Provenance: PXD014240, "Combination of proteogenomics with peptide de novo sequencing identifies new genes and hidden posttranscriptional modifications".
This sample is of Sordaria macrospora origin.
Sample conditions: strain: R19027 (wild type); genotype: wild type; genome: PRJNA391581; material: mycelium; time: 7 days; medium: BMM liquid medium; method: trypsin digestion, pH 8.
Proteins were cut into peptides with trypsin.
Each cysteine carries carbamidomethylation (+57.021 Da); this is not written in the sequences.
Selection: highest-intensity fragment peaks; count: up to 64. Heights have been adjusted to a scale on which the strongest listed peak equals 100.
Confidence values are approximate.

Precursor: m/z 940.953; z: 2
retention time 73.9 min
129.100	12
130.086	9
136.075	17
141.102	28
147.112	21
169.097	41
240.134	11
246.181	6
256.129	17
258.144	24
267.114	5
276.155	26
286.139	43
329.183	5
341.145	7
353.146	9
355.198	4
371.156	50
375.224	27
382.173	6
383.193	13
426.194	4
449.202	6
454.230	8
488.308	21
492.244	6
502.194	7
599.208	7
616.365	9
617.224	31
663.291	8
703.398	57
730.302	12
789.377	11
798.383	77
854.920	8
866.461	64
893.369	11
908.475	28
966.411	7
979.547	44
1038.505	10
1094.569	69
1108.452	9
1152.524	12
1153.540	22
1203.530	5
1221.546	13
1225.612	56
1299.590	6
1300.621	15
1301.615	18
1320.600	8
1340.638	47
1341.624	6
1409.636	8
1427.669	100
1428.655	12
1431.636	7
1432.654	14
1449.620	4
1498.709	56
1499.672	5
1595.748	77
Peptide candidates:
#1 GDLPASDMDLYSQLVEK (high)
Molecular formula: C81H129N19O30S
Bond coverage: 15 of 16
Order not shown by the fragments: G1-D2
Marked peaks:
m/z 130.086: y1-17
m/z 136.075: Y immonium
m/z 141.102: internal-PA-28
m/z 147.112: y1
m/z 169.097: internal-PA
m/z 256.129: internal-PAS
m/z 258.144: a3
m/z 276.155: y2
m/z 286.139: b3
m/z 329.183: internal-SQL
m/z 355.198: a4
m/z 371.156: internal-PASD
m/z 375.224: y3
m/z 383.193: b4
m/z 454.230: b5
m/z 488.308: y4
m/z 492.244: internal-LYSQ
m/z 502.194: internal-PASDM
m/z 616.365: y5
m/z 617.224: internal-PASDMD
m/z 703.398: y6
m/z 789.377: y14-18^2
m/z 798.383: y14^2
m/z 854.920: y15^2
m/z 866.461: y7
m/z 979.547: y8
m/z 1094.569: y9
m/z 1225.612: y10
m/z 1340.638: y11
m/z 1427.669: y12
m/z 1498.709: y13
m/z 1595.748: y14